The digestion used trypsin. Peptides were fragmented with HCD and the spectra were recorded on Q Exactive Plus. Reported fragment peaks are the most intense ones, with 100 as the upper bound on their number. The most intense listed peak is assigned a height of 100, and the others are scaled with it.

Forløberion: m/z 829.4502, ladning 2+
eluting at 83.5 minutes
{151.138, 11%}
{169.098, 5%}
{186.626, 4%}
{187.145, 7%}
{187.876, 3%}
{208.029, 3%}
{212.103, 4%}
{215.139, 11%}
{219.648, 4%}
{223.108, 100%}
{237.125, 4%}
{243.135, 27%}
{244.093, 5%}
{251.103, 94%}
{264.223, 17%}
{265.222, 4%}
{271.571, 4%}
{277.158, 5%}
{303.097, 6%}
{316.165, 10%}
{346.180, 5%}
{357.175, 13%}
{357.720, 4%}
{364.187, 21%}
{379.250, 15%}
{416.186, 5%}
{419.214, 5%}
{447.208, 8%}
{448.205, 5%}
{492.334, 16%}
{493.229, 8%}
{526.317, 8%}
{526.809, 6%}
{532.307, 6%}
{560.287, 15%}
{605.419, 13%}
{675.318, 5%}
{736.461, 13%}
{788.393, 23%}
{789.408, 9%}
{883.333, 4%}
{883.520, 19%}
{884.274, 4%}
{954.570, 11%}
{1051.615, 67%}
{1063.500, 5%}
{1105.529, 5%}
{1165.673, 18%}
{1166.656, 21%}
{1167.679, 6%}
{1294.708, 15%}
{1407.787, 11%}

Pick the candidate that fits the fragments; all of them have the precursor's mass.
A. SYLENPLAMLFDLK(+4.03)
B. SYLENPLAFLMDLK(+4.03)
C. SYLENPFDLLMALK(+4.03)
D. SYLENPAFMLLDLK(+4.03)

Candidate D: SYLENPAFMLLDLK(+4.03). The b and y ion matches total 12 for A, 12 for B, 11 for C and 16 for D.

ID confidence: 0.99
Peak annotations:
* 223.108 = a(2)
* 251.103 = b(2)
* 1051.615 = y(9)
* 243.135 = internal LE
* 364.187 = b(3)
* 883.520 = y(7)
* 1165.673 = y(10)
* 264.223 = y(2)
* 492.334 = y(4)
* 560.287 = internal PAFML
* 379.250 = y(3)
* 1294.708 = y(11)
* 736.461 = y(6)
* 357.175 = internal LEN
* 605.419 = y(5)
* 954.570 = y(8)
* 151.138 = y(1)
* 215.139 = internal LE-CO
* 1407.787 = y(12)
* 316.165 = internal PAF
* 493.229 = b(4)
* 447.208 = internal PAFM
* 526.317 = y(9)++
* 169.098 = internal PA
* 244.093 = internal EN
* 346.180 = b(3)-H2O
* 212.103 = internal NP